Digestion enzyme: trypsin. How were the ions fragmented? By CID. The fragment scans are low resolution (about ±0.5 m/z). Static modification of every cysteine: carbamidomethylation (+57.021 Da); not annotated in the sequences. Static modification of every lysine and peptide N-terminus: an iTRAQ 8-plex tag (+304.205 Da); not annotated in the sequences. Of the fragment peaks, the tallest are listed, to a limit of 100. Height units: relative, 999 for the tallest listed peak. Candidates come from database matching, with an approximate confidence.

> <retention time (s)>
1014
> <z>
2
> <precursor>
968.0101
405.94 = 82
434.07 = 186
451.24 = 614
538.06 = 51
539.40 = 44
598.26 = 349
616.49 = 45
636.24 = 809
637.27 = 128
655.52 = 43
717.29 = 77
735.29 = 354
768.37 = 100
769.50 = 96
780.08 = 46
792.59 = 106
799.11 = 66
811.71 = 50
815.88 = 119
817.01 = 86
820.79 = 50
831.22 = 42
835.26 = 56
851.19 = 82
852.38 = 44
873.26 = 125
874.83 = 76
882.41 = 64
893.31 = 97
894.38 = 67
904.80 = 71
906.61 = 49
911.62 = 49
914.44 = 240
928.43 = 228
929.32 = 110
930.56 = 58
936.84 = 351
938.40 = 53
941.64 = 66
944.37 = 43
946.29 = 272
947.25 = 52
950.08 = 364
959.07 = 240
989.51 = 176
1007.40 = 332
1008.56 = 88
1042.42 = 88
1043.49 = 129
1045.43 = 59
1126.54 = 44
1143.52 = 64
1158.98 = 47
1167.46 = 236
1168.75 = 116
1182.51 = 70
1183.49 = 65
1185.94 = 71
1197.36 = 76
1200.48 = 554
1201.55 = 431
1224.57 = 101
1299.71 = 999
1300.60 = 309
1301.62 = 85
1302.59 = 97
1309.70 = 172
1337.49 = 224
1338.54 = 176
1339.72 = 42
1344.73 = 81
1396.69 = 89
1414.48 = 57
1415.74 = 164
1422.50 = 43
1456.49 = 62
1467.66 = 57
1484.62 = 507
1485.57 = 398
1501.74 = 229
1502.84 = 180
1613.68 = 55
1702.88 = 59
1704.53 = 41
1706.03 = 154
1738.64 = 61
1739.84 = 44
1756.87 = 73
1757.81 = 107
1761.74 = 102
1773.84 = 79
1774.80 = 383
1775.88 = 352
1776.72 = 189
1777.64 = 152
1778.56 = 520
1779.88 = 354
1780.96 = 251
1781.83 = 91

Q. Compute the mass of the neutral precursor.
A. The value is 1934.006 Da, the product of (m/z − 1.00728) and 2.

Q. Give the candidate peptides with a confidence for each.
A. {"ESDVGTNCGLFK": 0.99}

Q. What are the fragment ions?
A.
y9: 1299.71
b3: 636.24
y1: 451.24
y8: 1200.48
b11: 1484.62
y8 13C: 1201.55
b11 13C: 1485.57
b4: 735.29
y2: 598.26
b7: 1007.40
y9 13C: 1300.60
parent-H2O 2+: 959.07
b8: 1167.46
y11: 1501.74
y5: 928.43
b10: 1337.49
b1: 434.07
y11 13C: 1502.84
b10 13C: 1338.54
b3 13C: 637.27
y5 13C: 929.32
b9: 1224.57
y4: 768.37
b6: 893.31
y10-H2O: 1396.69
y6: 1042.42
b7 13C: 1008.56
b4-H2O: 717.29
y8-H2O: 1182.51
b6 13C: 894.38
y7: 1143.52
b11-NH3: 1467.66
y7-NH3: 1126.54